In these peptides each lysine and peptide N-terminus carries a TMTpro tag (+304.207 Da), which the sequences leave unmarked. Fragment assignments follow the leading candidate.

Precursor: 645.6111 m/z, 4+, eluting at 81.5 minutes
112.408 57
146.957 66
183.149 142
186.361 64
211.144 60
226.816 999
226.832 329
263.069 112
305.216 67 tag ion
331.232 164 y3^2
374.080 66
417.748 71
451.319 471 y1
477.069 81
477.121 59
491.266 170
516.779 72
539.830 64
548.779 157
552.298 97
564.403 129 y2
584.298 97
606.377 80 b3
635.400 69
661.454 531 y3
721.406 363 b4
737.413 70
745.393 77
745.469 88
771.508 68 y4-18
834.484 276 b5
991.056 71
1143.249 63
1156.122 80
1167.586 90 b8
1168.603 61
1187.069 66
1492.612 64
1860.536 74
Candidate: TSLDLM(+15.99)DAVADAPIGQPIK
Est. probability: 90%
Runners-up: none
Precursor mass error: -0.8 ppm; Backbone bonds with an ion: 7 of 18; Species: Bdellovibrio bacteriovorus; Neutral mass: 2578.415 Da; Residues the ladder does not order: T1-L3, M6-A8, V9-Q16

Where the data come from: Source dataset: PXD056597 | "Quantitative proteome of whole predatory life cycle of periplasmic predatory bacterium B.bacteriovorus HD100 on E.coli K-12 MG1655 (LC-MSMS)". The sample was taken from Bdellovibrio bacteriovorus HD100. Conditions of this sample: strain: HD100 and K-12 MG1655; material: cell pellet; genotype: wild type; medium: Ca/HEPES buffer. Proteolytic enzyme: trypsin. What were the spectra measured on? Orbitrap Fusion Lumos.